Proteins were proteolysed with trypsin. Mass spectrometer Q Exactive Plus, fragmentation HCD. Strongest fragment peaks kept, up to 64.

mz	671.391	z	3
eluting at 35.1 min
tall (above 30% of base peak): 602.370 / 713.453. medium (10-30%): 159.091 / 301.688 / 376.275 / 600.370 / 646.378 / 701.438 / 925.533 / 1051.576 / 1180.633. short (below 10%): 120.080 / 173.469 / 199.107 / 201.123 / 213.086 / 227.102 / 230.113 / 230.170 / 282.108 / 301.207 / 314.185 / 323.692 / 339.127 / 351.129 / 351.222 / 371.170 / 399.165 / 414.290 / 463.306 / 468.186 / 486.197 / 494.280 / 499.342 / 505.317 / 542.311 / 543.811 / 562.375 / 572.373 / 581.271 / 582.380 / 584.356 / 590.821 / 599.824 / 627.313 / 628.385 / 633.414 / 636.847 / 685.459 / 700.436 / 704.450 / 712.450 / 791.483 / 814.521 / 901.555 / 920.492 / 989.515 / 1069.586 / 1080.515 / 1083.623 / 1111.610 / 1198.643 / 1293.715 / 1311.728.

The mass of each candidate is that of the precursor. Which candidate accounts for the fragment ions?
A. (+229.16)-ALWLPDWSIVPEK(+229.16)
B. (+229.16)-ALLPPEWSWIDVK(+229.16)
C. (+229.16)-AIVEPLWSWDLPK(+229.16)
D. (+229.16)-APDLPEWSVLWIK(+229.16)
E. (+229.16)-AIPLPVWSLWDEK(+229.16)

A

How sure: 0.99
Peak assignments:
- 159.091: imm. W
- 199.107: int. PE-CO
- 201.123: int. SI
- 213.086: int. PD
- 227.102: int. PE
- 230.170: cleaved tag
- 301.207: b(1)+
- 301.688: y(3)++
- 351.222: y(4)++
- 376.275: y(1)+
- 399.165: int. PDW
- 414.290: b(2)+
- 486.197: int. PDWS
- 505.317: y(2)+
- 572.373: a(3)+
- 584.356: y(3)-H2O+
- 600.370: b(3)+
- 602.370: y(3)+
- 685.459: a(4)+
- 701.438: y(4)+
- 713.453: b(4)+
- 814.521: y(5)+
- 901.555: y(6)+
- 925.533: b(6)+
- 1083.623: a(7)+
- 1111.610: b(7)+
- 1180.633: b(8)-H2O+
- 1198.643: b(8)+
- 1293.715: b(9)-H2O+
- 1311.728: b(9)+